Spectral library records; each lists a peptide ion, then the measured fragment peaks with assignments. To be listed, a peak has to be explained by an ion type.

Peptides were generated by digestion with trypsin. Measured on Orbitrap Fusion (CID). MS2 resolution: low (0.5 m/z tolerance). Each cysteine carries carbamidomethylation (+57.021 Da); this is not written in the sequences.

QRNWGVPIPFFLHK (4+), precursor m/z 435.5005
321.88 (20) b5 2+
333.60 (10) y8 3+
371.35 (42) a3 or b6 2+
394.98 (28) y6 2+
467.42 (9) b8-H2O 2+
476.24 (7) b8 2+
499.79 (100) y8 2+
544.33 (7) y4
578.01 (12) y10 2+
625.36 (11) b5-NH3
642.36 (14) b5
643.28 (7) b5 isotope
741.36 (7) b6
788.61 (24) y6
789.44 (7) y6 isotope
Estimated confidence: 0.99

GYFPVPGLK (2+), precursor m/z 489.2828
193.07 (7) a2
221.07 (8) b2
368.12 (47) b3
369.06 (7) b3 isotope
379.32 (59) y7 2+
414.21 (6) y4
480.11 (10) precursor-H2O 2+
564.30 (5) b5
610.42 (100) y6
611.43 (24) y6 isotope
757.48 (24) y7
758.63 (10) y7 isotope
Estimated confidence: 0.95